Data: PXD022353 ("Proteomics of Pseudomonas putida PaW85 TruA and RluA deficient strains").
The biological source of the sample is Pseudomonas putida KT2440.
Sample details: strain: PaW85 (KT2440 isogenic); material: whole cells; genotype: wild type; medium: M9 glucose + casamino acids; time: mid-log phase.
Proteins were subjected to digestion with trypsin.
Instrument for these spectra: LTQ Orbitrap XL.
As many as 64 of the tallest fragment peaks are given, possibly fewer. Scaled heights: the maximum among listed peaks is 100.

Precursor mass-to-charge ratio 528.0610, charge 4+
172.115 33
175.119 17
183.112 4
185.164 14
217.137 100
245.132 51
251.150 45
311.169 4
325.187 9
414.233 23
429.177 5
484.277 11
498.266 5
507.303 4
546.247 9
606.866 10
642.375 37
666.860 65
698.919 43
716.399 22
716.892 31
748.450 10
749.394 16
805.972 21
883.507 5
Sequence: MLVGVNVLADAVKATLGPKGR
ID confidence: probable
Precursor error: +0.4 ppm | Backbone bonds with an ion: 6 of 20 | Source protein: Chaperonin GroEL (groEL, Q88N55) | Residues: 16-36 | Protein's organism: Pseudomonas putida | Precursor neutral mass: 2108.215 Da | Residues whose order the peaks leave open: M1-L2, G4-N6, A9-G20
Fragment assignments:
- a2, 217.137
- b2, 245.132
- y14^2, 698.919
- y13^2, 642.375
- int(DAVK), 414.233
- y1, 175.119
- y15^2, 748.450
- y18^2, 883.507